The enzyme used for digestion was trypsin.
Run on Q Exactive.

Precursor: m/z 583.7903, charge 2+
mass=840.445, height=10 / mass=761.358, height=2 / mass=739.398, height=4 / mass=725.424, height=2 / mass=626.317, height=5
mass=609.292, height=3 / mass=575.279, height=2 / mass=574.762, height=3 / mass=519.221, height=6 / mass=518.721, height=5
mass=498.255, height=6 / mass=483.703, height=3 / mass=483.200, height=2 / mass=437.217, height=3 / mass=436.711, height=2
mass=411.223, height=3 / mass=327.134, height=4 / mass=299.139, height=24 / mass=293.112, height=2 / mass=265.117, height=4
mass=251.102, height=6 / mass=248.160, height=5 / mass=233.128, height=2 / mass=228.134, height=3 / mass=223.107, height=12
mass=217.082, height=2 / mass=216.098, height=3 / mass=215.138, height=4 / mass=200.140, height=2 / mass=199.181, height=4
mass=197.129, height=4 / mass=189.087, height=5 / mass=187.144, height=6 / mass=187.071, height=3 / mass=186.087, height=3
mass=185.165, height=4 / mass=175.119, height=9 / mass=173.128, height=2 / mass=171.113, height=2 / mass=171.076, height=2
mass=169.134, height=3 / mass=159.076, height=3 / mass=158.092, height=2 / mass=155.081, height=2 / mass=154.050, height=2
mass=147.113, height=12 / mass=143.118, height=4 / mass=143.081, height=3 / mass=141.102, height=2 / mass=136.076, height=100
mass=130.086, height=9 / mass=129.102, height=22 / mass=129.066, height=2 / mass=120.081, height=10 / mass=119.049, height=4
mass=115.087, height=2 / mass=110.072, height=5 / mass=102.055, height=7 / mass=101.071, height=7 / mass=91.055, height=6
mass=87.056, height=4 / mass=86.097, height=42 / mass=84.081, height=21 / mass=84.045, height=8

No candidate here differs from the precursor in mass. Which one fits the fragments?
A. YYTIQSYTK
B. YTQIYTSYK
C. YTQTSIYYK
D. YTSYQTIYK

Option A. Matched b and y ions stand at 8 for A, 3 for B, 2 for C and 2 for D.

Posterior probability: 0.99
Labelled peaks:
| m/z | ion |
|---|---|
| 136.076 | Y immonium |
| 86.097 | L/I immonium |
| 299.139 | a2 |
| 129.102 | y1-18 |
| 84.081 | K-17 immonium |
| 223.107 | internal SY-28 |
| 147.113 | y1 |
| 840.445 | y7 |
| 130.086 | y1-17 |
| 84.045 | Q-17 immonium |
| 101.071 | Q immonium |
| 251.102 | internal SY |
| 187.144 | internal TI-28 |
| 498.255 | y4 |
| 248.160 | y2 |
| 626.317 | y5 |
| 265.117 | internal YT |
| 197.129 | internal TI-18 |
| 327.134 | b2 |
| 739.398 | y6 |
| 215.138 | internal TI |
| 609.292 | y5-17 |
| 216.098 | internal QS |
| 411.223 | y3 |
| 575.279 | p-17^2 |